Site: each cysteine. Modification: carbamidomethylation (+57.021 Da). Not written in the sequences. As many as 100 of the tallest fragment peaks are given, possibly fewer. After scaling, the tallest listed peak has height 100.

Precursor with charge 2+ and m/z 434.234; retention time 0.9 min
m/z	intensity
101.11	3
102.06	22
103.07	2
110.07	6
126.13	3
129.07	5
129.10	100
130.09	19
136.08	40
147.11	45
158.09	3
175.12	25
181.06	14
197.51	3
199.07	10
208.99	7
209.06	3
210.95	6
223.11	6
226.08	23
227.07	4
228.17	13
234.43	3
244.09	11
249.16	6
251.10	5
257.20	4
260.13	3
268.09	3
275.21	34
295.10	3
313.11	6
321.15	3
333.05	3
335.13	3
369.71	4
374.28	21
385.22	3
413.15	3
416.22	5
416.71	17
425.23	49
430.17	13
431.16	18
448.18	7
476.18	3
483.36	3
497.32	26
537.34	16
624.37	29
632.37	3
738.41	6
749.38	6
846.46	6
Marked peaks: K immonium = 101.11, a1 = 102.06, y1-H2O = 129.10, y1-NH3 = 130.09, Y immonium = 136.08, y1 = 147.11, SY-CO internal = 223.11, b2-H2O = 226.08, b2-NH3 = 227.07, VK internal = 228.17, b2 = 244.09, SY internal = 251.10, y2-H2O = 257.20, y2 = 275.21, b3-H2O = 313.11, y6²⁺ = 369.71, y3 = 374.28, precursor-H2O²⁺ = 425.23, b4-H2O = 476.18, y4 = 537.34, y5 = 624.37, y6 = 738.41
Candidate peptides:
* ENSYVKK (99%)
Modifications: none | Formula: C38H62N10O13 | Share of listed intensity explained: 67% | Species: Homo sapiens | Order not shown by the fragments: none

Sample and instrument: Derived from Homo sapiens. Conditions of this sample: material: right atrium biopsy; clinical group: mitral valve regurgitation; fraction: 7. Enzyme: trypsin. Note that the data were acquired on Q Exactive with HCD fragmentation.